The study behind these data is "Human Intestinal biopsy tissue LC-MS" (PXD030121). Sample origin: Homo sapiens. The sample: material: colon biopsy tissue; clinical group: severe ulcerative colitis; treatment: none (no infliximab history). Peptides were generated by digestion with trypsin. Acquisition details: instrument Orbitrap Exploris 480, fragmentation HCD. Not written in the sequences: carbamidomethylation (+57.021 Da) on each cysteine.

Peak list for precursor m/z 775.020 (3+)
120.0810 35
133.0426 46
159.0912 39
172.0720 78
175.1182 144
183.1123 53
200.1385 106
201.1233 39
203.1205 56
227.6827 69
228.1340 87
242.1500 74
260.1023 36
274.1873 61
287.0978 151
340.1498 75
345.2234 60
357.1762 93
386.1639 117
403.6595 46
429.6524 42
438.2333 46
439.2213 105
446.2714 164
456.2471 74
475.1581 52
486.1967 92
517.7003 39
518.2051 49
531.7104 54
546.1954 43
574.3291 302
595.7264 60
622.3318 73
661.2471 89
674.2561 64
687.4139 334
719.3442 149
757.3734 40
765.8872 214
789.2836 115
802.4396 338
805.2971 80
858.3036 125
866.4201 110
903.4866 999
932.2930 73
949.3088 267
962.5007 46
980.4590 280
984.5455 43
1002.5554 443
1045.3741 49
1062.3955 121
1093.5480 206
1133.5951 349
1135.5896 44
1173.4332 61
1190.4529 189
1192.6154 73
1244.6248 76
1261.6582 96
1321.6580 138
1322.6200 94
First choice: NGDVCQDCIQMVTDIQTAVR
Estimated confidence: 99%
PTMs: only the fixed ones
Molecular formula: C92H155N29O35S3
Matched intensity: 64%
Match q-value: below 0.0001
Source protein: Prosaposin (PSAP, P07602)
Protein positions: 194-213
Organism: Homo sapiens
Specificity: one end was not made by the enzyme
Order not shown by the fragments: N1-G2
Annotated peaks:
- y8, 903.4866
- y9, 1002.5554
- y10, 1133.5951
- y7, 802.4396
- y6, 687.4139
- y5, 574.3291
- b8, 949.3088
- b10, 1190.4529
- y4, 446.2714
- b3, 287.0978
- y1, 175.1182
- b9, 1062.3955
- b4, 386.1639
- b7, 789.2836
- y11, 1261.6582
- DIQ internal, 357.1762
- b2, 172.0720
- y11-NH3, 1244.6248
- IQ internal, 242.1500
- b8-NH3, 932.2930
- b6, 674.2561
- b10-NH3, 1173.4332
- y2, 274.1873
- y3, 345.2234
- VT-H2O internal, 183.1123
- b9-NH3, 1045.3741
- a5, 518.2051
- immonium C(cam), 133.0426
- b5, 546.1954
- y9-H2O, 984.5455
- VT internal, 201.1233